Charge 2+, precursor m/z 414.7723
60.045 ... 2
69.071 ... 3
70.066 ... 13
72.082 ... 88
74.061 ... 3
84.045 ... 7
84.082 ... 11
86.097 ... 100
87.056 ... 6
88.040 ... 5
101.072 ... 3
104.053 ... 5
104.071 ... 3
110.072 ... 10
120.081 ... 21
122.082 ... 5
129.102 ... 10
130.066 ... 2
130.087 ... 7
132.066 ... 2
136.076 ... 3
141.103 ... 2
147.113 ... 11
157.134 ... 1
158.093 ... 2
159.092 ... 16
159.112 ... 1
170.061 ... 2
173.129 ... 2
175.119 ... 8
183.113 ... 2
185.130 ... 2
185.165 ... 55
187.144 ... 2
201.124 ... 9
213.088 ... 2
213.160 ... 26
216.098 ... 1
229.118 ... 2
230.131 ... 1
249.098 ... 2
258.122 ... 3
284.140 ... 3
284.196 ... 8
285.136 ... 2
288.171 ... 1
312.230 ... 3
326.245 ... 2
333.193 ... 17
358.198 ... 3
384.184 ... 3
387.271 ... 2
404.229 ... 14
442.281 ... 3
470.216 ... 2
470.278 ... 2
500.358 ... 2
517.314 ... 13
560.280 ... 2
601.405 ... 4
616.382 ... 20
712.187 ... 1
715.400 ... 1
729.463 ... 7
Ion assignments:
ion	m/z
y1 +K	147.11
y2 +W	333.19
y3 +A	404.23
y4 +L	517.31
y5 +V	616.38
y6 +L	729.46
b2 +VL	213.16
b3 +V	312.23
y1-18	129.10
y1-17	130.09
a2	185.17
int(LA-28)	157.13
int(LA)	185.13
int(AW)	258.12
int(VLA)	284.20
int(LVL)	326.25
int(VLAW)	470.28
imm. V	72.08
imm. K-17	84.08
imm. L/I	86.10
imm. W	159.09
Potential peptides:
1) VLVLAWK 0.98
Modified residues: none
Monoisotopic mass: 827.5269 Da
Matched intensity: 72%
Cleavages seen: 6 of 6
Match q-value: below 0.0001
Measured neutral mass: 827.530 Da
Residues whose order the peaks leave open: none

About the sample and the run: The enzyme used for digestion was trypsin. MS2 fragmentation method: HCD.